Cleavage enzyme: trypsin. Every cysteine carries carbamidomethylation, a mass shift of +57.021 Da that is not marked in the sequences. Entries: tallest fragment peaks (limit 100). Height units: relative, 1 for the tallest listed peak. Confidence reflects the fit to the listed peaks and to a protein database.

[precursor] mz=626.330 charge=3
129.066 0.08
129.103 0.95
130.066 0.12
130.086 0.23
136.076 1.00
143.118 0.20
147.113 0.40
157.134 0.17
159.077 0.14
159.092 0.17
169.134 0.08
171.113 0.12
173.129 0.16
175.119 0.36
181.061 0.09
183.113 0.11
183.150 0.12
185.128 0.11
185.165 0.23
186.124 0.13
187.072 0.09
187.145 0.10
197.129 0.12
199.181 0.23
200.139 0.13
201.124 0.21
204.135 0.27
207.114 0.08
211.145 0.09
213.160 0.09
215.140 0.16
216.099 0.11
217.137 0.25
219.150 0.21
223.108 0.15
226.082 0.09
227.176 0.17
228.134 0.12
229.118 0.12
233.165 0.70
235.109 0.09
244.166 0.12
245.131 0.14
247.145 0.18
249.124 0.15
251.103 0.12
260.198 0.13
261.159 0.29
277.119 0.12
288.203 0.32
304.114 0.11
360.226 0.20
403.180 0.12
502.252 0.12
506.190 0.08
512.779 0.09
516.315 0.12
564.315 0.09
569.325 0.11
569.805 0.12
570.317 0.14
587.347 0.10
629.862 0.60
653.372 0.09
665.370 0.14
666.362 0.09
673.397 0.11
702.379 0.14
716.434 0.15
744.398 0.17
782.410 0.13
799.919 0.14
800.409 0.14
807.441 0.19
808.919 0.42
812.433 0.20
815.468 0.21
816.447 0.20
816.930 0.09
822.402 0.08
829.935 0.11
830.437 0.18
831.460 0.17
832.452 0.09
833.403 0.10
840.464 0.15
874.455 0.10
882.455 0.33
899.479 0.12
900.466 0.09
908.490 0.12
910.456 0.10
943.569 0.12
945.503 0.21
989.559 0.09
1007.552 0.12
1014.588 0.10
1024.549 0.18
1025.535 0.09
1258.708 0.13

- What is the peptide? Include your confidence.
  IFENDPFAKLDQVGVGK
P(correct): 99%

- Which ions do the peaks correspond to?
  129.103 y1-18; 130.086 y1-17; 147.113 y1; 186.124 y2-18; 204.135 y2; 233.165 a2; 261.159 b2; 360.226 y4; 506.190 FEND internal; 570.317 y6-17; 587.347 y6; 629.862 y12(2+); 702.379 y7; 744.398 y14(2+); 799.919 y15-18(2+); 800.409 y15-17(2+); 808.919 y15(2+); 815.468 y8; 882.455 y16(2+); 943.569 y9; 1014.588 y10; 1258.708 y12

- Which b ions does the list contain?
  b2.

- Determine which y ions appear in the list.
  y1, y2, y4, y6, y7, y8, y9, y10, y12, y14, y15 and y16.

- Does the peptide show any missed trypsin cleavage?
  Yes; the enzyme missed 1, after K9.

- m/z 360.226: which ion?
  m/z 360.226 is assigned as y4, that is, the last 4 residues (GVGK), charge 1+.